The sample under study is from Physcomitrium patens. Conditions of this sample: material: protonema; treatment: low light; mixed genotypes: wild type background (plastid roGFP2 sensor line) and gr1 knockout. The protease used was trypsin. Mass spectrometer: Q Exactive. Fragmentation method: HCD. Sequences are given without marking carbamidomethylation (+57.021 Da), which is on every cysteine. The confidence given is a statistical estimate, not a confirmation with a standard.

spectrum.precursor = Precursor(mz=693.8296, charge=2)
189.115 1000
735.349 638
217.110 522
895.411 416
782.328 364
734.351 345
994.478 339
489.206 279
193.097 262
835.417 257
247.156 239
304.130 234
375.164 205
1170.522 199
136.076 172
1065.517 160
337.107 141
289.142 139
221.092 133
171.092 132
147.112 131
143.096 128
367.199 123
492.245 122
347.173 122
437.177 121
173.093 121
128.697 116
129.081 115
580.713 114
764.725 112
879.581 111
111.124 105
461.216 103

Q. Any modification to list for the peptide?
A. No modification to report.

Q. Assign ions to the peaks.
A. 895.41 -> y8, 782.33 -> y7, 994.48 -> y9, 193.10 -> a2, 304.13 -> b3-H2O, 375.16 -> b4-H2O, 136.08 -> Imm-Y, 1065.52 -> y10, 221.09 -> b2, 147.11 -> y1, 367.20 -> y3, 492.25 -> b5

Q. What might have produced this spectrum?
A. GYTAVLDNADGYK, 99%

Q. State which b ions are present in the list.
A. b2 and b5.

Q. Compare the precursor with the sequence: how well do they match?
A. Calc. m/z 693.8304, error -1.2 ppm.

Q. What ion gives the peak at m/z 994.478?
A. m/z 994.478 is due to y9, that is, the last 9 residues (VLDNADGYK), charge 1+.

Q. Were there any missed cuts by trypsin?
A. Missed sites: 0.